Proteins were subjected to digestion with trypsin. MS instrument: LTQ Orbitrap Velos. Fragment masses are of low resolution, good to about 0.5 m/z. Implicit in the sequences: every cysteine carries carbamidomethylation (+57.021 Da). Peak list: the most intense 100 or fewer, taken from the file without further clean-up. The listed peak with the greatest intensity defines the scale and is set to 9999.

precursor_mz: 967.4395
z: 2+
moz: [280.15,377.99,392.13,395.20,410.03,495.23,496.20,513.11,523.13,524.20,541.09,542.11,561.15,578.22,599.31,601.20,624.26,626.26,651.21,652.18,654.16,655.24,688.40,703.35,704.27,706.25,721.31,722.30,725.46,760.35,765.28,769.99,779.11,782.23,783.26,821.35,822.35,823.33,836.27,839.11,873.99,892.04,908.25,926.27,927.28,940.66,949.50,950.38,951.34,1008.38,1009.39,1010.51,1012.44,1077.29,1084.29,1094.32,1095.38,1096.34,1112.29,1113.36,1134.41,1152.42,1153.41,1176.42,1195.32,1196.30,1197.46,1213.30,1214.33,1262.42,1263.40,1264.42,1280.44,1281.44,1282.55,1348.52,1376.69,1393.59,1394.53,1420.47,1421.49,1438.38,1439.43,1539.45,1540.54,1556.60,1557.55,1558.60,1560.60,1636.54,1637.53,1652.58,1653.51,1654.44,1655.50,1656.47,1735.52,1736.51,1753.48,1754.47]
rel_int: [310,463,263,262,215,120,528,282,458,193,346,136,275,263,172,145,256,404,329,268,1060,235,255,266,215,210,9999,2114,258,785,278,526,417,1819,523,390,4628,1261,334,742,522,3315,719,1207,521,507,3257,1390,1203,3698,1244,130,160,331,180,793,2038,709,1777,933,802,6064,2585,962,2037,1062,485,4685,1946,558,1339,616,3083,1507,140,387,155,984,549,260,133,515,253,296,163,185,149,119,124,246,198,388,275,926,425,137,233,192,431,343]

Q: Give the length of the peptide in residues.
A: It has 17 residues.

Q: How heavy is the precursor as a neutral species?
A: 1932.864 Da; that is (m/z − 1.00728) times 2.

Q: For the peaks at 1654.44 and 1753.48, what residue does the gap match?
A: Gap 99.04: valine (V), residue mass 99.07.

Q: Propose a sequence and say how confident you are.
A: MMDYLQGSGETPQTDVR[Label:13C(6)]
Confidence: 0.99
Also possible: none close

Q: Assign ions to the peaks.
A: 280.15 is y2; 395.20 is y3; 496.20 is y4; 624.26 is y5; 721.31 is y6; 822.35 is y7; 951.34 is y8; 1008.38 is y9; 1095.38 is y10; 1152.42 is y11; 1280.44 is y12; 1393.59 is y13; 836.27 is y15^2; 377.99 is b3; 541.09 is b4; 654.16 is b5; 782.23 is b6; 839.11 is b7; 926.27 is b8; 1112.29 is b10; 1213.30 is b11; 1438.38 is b13; 1539.45 is b14; 1654.44 is b15; 1753.48 is b16; 703.35 is y6-H2O; 1134.41 is y11-H2O; 1262.42 is y12-H2O; 1263.40 is y12-NH3; 523.13 is b4-H2O; 765.28 is b6-NH3; 821.35 is b7-H2O; 908.25 is b8-H2O; 1094.32 is b10-H2O; 1195.32 is b11-H2O; 1420.47 is b13-H2O; 1636.54 is b15-H2O; 1735.52 is b16-H2O; 513.11 is a4; 626.26 is a5; 524.20 is b4-H2O 13C; 542.11 is b4 13C; 655.24 is b5 13C; 722.30 is y6 13C; 783.26 is b6 13C; 823.33 is y7 13C; 927.28 is b8 13C; 1009.39 is y9 13C; 1096.34 is y10 13C; 1113.36 is b10 13C; 1153.41 is y11 13C; 1214.33 is b11 13C; 1264.42 is y12-NH3 13C; 1281.44 is y12 13C; 1394.53 is y13 13C; 1439.43 is b13 13C; 1540.54 is b14 13C; 1655.50 is b15 13C; 1754.47 is b16 13C

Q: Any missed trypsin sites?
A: Missed cleavages: none.

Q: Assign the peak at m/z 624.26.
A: m/z 624.26 is assigned as y5, that is, the last 5 residues (QTDVR), charge 1+.

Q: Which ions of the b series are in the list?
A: b3, b4, b5, b6, b7, b8, b10, b11, b13, b14, b15 and b16.

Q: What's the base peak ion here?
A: The ion y6 gives the peak at m/z 721.31; it corresponds to the last 6 residues (PQTDVR), charge 1+.